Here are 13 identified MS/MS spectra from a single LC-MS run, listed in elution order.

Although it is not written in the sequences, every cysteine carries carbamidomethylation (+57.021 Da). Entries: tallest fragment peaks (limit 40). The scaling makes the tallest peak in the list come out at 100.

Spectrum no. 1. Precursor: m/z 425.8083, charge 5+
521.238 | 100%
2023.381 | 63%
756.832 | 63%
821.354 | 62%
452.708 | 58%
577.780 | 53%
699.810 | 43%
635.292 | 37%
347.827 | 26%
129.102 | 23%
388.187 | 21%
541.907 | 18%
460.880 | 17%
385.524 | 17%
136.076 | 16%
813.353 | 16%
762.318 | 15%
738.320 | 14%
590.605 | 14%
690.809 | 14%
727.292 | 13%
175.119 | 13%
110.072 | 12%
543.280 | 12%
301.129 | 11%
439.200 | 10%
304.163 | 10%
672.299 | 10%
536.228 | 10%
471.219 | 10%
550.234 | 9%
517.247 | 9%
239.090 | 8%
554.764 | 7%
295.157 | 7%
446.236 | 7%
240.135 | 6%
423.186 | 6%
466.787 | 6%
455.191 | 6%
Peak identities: 175.119 is y1 | 304.163 is y2 | 295.157 is y4^2 | 388.187 is y6^2 | 452.708 is y7^2 | 521.238 is y8^2 | 347.827 is y8^3 | 577.780 is y9^2 | 385.524 is y9^3 | 635.292 is y10^2 | 699.810 is y11^2 | 756.832 is y12^2 | 821.354 is y13^2 | 590.605 is y14^3 | 690.809 is y11-H2O^2 | 110.072 is imm(H)
Matches: {"LLEKENEDLHEADREER": "99%"}
Error: -1.5 ppm | Explained intensity: 63% | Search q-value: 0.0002 | Residues whose order the peaks leave open: L1-E3, A12-D13, R14-E15

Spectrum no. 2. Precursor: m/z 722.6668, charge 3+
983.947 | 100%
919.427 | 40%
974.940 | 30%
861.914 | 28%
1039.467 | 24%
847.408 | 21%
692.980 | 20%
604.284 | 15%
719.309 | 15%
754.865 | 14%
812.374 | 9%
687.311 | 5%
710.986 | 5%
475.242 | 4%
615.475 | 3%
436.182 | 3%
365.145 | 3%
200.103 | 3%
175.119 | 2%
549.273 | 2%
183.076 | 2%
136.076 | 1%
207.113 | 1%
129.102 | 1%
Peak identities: 175.119 is y1 | 475.242 is y3 | 604.284 is y4 | 719.309 is y5 | 847.408 is y6 | 754.865 is y11^2 | 812.374 is y12^2 | 861.914 is y13^2 | 919.427 is y14^2 | 983.947 is y15^2 | 200.103 is b2 | 974.940 is y15-H2O^2 | 1039.467 is y16-NH3^2 | 183.076 is b2-NH3 | 136.076 is imm(Y)
Matches: {"AQEDVDRVYQDKDEWNR": "99%"}
Error: +0.6 ppm | Explained intensity: 88% | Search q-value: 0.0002 | Residues whose order the peaks leave open: A1-Q2, R7-D11, W15-N16

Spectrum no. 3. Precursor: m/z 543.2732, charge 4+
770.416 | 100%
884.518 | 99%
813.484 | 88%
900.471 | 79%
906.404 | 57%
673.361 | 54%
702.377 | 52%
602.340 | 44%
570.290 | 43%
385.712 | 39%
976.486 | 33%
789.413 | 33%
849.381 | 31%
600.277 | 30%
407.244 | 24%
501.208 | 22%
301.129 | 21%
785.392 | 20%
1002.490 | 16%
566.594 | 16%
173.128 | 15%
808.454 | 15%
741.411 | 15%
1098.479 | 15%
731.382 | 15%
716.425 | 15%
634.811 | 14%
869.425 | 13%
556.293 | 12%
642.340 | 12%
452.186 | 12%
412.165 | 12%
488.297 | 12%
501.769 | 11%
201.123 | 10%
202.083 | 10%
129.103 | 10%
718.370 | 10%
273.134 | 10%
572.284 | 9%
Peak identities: 702.377 is y7 | 301.129 is b2 | 501.208 is b4 | 600.277 is b5 | 570.290 is b9^2 | 634.811 is b10^2 | 849.381 is b15^2 | 566.594 is b15^3 | 906.404 is b16^2 | 129.103 is y1-H2O | 412.165 is b3-H2O | 273.134 is a2 | 572.284 is a5
Matches: {"HYEAVVFRHEAEGGDNLVK": "99%"}
Error: +1.6 ppm | Explained intensity: 28% | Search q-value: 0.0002 | Residues whose order the peaks leave open: H1-Y2, E3-A4, V6-H9, A11-E12, G13-D15, L17-K19

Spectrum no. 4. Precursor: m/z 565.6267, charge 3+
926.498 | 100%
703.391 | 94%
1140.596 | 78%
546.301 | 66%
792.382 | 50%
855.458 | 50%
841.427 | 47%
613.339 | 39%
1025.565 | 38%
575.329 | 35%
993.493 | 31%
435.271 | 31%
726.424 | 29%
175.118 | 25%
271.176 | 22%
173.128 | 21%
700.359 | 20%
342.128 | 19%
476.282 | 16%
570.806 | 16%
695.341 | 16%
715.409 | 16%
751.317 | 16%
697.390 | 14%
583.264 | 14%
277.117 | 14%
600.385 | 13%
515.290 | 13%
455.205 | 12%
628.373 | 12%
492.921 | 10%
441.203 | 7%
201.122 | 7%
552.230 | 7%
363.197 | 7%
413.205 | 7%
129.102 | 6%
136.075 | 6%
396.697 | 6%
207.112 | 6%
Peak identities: 175.118 is y1 | 363.197 is y3 | 476.282 is y4 | 613.339 is y5 | 726.424 is y6 | 855.458 is y7 | 926.498 is y8 | 1025.565 is y9 | 1140.596 is y10 | 570.806 is y10^2 | 201.122 is b2 | 173.128 is a2 | 342.128 is internal PED
Matches: {"SLQPEDVAELHLTSR": "99%"}
Error: -3.1 ppm | Explained intensity: 43% | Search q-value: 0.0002 | Residues whose order the peaks leave open: S1-L2, Q3-E5, T13-S14
Another precursor seems to contribute: RVTGTLSYDPALFQK, charge 3, m/z 565.97; its peaks: 515.290 is b5 | 628.373 is b6 | 715.409 is b7 | 993.493 is b9

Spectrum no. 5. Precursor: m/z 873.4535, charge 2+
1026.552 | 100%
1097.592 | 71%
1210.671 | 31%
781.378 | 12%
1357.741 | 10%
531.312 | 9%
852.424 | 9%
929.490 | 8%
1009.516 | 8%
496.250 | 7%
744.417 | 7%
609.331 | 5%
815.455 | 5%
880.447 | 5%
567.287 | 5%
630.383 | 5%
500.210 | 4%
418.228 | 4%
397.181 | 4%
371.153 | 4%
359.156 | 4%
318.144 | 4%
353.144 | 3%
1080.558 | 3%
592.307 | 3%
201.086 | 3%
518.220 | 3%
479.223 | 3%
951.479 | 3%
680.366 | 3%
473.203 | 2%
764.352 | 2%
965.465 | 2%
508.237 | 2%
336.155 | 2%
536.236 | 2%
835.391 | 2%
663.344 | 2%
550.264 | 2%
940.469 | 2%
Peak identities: 418.228 is y4 | 531.312 is y5 | 630.383 is y6 | 744.417 is y7 | 815.455 is y8 | 929.490 is y9 | 1026.552 is y10 | 1097.592 is y11 | 1210.671 is y12 | 1357.741 is y13 | 201.086 is b2 | 536.236 is b5 | 1009.516 is y10-NH3 | 1080.558 is y11-NH3 | 371.153 is b4-H2O | 518.220 is b5-H2O | 508.237 is a5 | 318.144 is internal STF-H2O | 336.155 is internal STF | 397.181 is internal PNAN | 496.250 is internal PNANV | 609.331 is internal PNANVL
Matches: {"AESTFIAPNANVLGDVK": "99%"}
Error: -4.1 ppm | Explained intensity: 81% | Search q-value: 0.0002 | Residues whose order the peaks leave open: A1-E2, S3-T4, G14-K17

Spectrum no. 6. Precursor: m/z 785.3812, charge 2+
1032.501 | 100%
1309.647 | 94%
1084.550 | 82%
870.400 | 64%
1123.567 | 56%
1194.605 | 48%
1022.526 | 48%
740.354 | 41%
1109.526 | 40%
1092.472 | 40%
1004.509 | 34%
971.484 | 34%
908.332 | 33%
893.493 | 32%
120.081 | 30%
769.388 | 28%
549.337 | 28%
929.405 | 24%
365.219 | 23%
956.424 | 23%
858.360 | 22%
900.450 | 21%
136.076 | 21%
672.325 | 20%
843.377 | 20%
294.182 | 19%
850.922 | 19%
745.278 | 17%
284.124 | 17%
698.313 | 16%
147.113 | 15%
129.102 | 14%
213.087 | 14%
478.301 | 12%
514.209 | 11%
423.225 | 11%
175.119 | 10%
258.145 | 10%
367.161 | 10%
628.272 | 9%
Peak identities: 147.113 is y1 | 294.182 is y2 | 365.219 is y3 | 478.301 is y4 | 549.337 is y5 | 893.493 is y8 | 1022.526 is y9 | 1123.567 is y10 | 1194.605 is y11 | 1309.647 is y12 | 908.332 is b8 | 1092.472 is b10 | 129.102 is y1-H2O | 1004.509 is y9-H2O | 213.087 is internal PD | 284.124 is internal PDA | 120.081 is imm(F) | 136.076 is imm(Y)
Matches: {"YPDATECAIAIAFK": "99%"}
Error: -4.2 ppm | Explained intensity: 48% | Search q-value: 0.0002 | Residues whose order the peaks leave open: Y1-P2, C7-A8

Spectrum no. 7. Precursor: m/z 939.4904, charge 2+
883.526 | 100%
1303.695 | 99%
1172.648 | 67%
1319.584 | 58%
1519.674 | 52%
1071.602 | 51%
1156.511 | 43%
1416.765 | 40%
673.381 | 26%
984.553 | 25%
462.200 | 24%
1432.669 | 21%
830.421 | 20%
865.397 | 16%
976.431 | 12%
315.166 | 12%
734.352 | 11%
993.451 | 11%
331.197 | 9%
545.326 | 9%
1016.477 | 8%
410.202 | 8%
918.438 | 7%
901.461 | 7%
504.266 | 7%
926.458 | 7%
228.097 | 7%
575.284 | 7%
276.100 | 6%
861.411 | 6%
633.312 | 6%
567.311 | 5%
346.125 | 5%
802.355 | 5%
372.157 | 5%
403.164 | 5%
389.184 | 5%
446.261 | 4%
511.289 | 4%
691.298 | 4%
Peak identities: 446.261 is y4 | 545.326 is y5 | 673.381 is y7 | 883.526 is y9 | 984.553 is y10 | 1071.602 is y11 | 1172.648 is y12 | 1303.695 is y13 | 1416.765 is y14 | 315.166 is b3 | 462.200 is b4 | 575.284 is b5 | 511.289 is b5-CH4SO | 276.100 is internal QM[Oxidation] | 389.184 is internal QM[Oxidation]I | 567.311 is internal PIGAVE
Matches: {"SVQM[Oxidation]IMTSTPIGAVEGLK": "99%"}
Error: +1.3 ppm | Explained intensity: 59% | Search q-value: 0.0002 | Residues whose order the peaks leave open: S1-Q3, P10-I11, G12-A13, E15-K18
Another precursor seems to contribute: STGISLYYQMTEEDLK, charge 2, m/z 939.45; its peaks: 504.266 is y4 | 734.352 is y6 | 865.397 is y7 | 993.451 is y8 | 1156.511 is y9 | 1319.584 is y10 | 1432.669 is y11

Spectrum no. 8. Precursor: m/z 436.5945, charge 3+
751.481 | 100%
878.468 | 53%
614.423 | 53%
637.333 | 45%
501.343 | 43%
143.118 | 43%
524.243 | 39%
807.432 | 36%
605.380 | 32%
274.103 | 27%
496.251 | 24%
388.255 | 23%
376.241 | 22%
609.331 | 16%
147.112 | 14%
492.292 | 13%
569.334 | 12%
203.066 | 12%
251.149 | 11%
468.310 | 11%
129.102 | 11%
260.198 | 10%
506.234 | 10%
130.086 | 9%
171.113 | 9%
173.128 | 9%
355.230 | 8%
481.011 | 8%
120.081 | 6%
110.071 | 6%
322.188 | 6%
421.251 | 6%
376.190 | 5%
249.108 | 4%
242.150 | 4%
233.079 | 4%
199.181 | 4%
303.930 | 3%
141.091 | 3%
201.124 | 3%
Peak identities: 147.112 is y1 | 260.198 is y2 | 388.255 is y4 | 501.343 is y5 | 614.423 is y6 | 751.481 is y7 | 376.241 is y7^2 | 468.310 is y9^2 | 569.334 is y11^2 | 171.113 is b2 | 807.432 is b8 | 129.102 is y1-H2O | 130.086 is y1-NH3 | 143.118 is a2 | 203.066 is internal SD | 242.150 is internal LGA | 251.149 is internal LH | 274.103 is internal SDA | 322.188 is internal ALH | 355.230 is internal LLGA | 110.071 is imm(H)
Matches: {"AVSDALHLLGALK": "99%"}
Error: +0.6 ppm | Explained intensity: 62% | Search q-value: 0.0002 | Residues whose order the peaks leave open: A1-V2, S3-D4, A5-L6, G10-A11

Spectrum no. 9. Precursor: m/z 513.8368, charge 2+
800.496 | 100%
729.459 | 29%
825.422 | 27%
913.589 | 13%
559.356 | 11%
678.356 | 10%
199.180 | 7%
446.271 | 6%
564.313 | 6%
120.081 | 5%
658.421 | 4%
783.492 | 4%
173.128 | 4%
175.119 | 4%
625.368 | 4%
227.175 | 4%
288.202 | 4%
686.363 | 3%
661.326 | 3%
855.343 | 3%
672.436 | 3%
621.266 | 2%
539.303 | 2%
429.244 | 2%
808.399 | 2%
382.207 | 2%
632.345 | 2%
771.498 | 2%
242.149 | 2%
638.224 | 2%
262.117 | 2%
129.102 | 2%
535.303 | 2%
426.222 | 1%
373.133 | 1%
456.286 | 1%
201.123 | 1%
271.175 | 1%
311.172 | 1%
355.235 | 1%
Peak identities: 175.119 is y1 | 288.202 is y2 | 446.271 is y4 | 559.356 is y5 | 672.436 is y6 | 729.459 is y7 | 800.496 is y8 | 913.589 is y9 | 227.175 is b2 | 355.235 is b4 | 271.175 is y2-NH3 | 429.244 is y4-NH3 | 199.180 is a2 | 242.149 is internal LAG
Matches: {"LLAGLLTGIR": "99%"}
Error: -0.7 ppm | Explained intensity: 65% | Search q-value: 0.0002 | Residues whose order the peaks leave open: T7-G8

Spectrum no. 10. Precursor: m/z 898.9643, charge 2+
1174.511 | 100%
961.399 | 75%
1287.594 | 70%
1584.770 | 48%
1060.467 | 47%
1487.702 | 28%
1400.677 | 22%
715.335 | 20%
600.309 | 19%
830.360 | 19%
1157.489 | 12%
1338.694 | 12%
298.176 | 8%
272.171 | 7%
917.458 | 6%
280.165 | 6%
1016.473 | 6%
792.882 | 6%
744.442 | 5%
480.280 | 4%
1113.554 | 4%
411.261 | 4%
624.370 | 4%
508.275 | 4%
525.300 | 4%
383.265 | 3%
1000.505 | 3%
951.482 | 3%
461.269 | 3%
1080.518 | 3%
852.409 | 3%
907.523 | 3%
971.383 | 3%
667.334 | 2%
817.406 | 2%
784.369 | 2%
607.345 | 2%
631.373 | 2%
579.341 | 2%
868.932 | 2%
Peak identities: 272.171 is y2 | 600.309 is y5 | 715.335 is y6 | 830.360 is y7 | 961.399 is y8 | 1060.467 is y9 | 1174.511 is y10 | 1287.594 is y11 | 1400.677 is y12 | 1487.702 is y13 | 1584.770 is y14 | 792.882 is y14^2 | 1157.489 is y10-NH3 | 784.369 is y14-NH3^2 | 280.165 is internal PSL-H2O | 298.176 is internal PSL | 411.261 is internal PSLL | 525.300 is internal PSLLN | 624.370 is internal PSLLNV
Matches: {"LVPSLLNVMDDAQEPR": "99%"}
Error: +0.1 ppm | Explained intensity: 87% | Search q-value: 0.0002 | Residues whose order the peaks leave open: L1-V2, A12-E14, P15-R16

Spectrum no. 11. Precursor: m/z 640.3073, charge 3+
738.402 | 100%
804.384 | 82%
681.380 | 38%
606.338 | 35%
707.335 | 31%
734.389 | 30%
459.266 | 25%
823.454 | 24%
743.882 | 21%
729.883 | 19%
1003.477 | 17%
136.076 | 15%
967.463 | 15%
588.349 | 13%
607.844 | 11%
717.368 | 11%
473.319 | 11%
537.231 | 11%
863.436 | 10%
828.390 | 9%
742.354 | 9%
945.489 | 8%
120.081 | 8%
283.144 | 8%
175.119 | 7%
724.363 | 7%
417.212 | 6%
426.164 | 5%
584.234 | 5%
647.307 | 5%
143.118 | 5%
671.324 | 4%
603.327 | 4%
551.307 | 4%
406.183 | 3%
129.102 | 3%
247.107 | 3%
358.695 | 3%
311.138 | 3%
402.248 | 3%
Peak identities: 175.119 is y1 | 406.183 is y3 | 537.231 is y4 | 707.335 is y6 | 804.384 is y7
Matches: {"LELDLAEAEMPGLMACR": "90%"}
Error: +0.1 ppm | Explained intensity: 21% | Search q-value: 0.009 | Residues whose order the peaks leave open: L1-M10, G12-L13, A15-C16
Another precursor seems to contribute: YFYDFSAYEQFGLNR, charge 3, m/z 640.63; its peaks: 311.138 is b2 | 402.248 is y3 | 459.266 is y4 | 606.338 is y5 | 863.436 is y7

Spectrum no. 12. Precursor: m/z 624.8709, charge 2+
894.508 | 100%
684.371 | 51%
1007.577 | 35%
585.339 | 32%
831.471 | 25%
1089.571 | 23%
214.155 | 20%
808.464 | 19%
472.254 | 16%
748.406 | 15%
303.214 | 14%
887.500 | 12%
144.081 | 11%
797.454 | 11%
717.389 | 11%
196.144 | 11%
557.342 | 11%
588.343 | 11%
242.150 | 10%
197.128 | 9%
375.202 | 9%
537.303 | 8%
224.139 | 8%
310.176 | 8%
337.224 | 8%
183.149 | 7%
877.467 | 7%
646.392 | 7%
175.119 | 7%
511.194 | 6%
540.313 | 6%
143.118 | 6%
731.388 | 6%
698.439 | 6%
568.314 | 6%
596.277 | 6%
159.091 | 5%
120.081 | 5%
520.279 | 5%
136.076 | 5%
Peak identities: 310.176 is y2 | 537.303 is y4 | 684.371 is y5 | 797.454 is y6 | 894.508 is y7 | 242.150 is b2 | 520.279 is y4-NH3 | 224.139 is b2-H2O | 337.224 is b3-H2O | 808.464 is b7-H2O | 214.155 is a2 | 375.202 is internal IFN | 472.254 is internal PIFN | 585.339 is internal PIFNL | 748.406 is internal PIFNLY | 120.081 is imm(F) | 136.076 is imm(Y)
Matches: {"QILPIFNLYK": "99%"}
Error: -0.4 ppm | Explained intensity: 57% | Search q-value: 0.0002 | Residues whose order the peaks leave open: Q1-I2, N7-L8, Y9-K10

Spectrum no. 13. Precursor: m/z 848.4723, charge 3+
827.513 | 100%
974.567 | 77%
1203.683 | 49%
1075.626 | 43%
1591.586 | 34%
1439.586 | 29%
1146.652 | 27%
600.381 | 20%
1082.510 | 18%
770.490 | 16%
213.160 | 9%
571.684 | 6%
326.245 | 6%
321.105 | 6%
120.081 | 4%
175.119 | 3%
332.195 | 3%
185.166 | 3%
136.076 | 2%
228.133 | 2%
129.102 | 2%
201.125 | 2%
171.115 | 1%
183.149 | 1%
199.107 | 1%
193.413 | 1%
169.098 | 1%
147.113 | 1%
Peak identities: 175.119 is y1 | 600.381 is y5 | 770.490 is y7 | 827.513 is y8 | 974.567 is y9 | 1075.626 is y10 | 1146.652 is y11 | 1203.683 is y12 | 213.160 is b2 | 326.245 is b3 | 185.166 is a2 | 228.133 is internal GGI | 120.081 is imm(F)
Matches: {"VLIVGGGIANMTDVGATFGGIIQALR": "90%"}
Error: +0.4 ppm | Explained intensity: 77% | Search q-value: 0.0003 | Residues whose order the peaks leave open: V1-L2, V4-V14, G20-I21, I22-L25

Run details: The sample is from Polytomella sp. SAG 198.80. Experimental condition: strain: SAG 198.80; material: cells; medium: HBP medium with butyrate (1 gC/L); time: exponential growth phase. Protein digestion was performed with trypsin. Instrument = Q Exactive HF.